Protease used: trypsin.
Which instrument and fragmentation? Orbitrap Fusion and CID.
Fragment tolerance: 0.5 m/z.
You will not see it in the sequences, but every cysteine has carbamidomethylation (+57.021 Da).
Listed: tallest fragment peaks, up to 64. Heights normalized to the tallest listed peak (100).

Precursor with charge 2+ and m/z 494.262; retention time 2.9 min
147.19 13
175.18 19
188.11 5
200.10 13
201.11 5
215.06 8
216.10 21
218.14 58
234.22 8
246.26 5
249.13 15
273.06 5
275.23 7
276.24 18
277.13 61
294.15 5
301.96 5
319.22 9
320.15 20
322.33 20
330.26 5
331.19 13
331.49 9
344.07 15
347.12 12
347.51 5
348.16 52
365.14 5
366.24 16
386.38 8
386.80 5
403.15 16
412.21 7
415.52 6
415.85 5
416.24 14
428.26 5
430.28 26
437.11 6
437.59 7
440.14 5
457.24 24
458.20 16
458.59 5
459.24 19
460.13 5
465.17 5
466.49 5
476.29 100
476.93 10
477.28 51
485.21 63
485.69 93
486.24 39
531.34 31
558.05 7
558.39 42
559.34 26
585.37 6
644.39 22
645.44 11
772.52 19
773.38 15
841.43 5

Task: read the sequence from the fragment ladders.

Precursor m/z = 494.262, charge = 2+, neutral mass = 986.509 Da.

Starting from water plus a proton (19.018), the y series reads from the C-terminus:
y1 147.19: +128.17 = K/Q
y2 275.23: +128.04 = K/Q
y3 403.15: +127.92 = K/Q
y4 531.34: +128.19 = K/Q
y5 644.39: +113.05 = L/I
y6 772.52: +128.13 = K/Q
Remainder from the last y ion to MH+: 215.00 = a gap that may be K/Q + S, or N + T (this step gives no order)

The b ladder begins at 1.007 (a proton) and is read from the N-terminus:
b2 216.10: +215.09 = a gap that may be K/Q + S, or N + T (this step gives no order)
b3 344.07: +127.97 = K/Q
b4 457.24: +113.17 = L/I
b5 585.37: +128.13 = K/Q
b7 841.43: +256.06 = a mass that would fit K/Q + K/Q
Delta mass, final b ion to full peptide (MH+ minus water): 128.08 = K/Q

Together the steps give (215.09 Da)(K/Q)L(K/Q)(K/Q)(K/Q)(K/Q), with each open stretch written as its mass. Read L as L or I.

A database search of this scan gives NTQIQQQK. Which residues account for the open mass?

The gap of 215.09 is NT, calculated 215.091.
Whole peptide: calculated 986.515 Da, measured 986.509.

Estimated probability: 99%
Peak identities: 147.19 -> y1+ | 188.11 -> a2+ | 216.10 -> b2+ | 275.23 -> y2+ | 344.07 -> b3+ | 386.80 -> y6++ | 403.15 -> y3+ | 440.14 -> b4-NH3+ | 457.24 -> b4+ | 485.69 -> p-H2O++ | 531.34 -> y4+ | 585.37 -> b5+ | 644.39 -> y5+ | 645.44 -> y5+ 13C | 772.52 -> y6+ | 841.43 -> b7+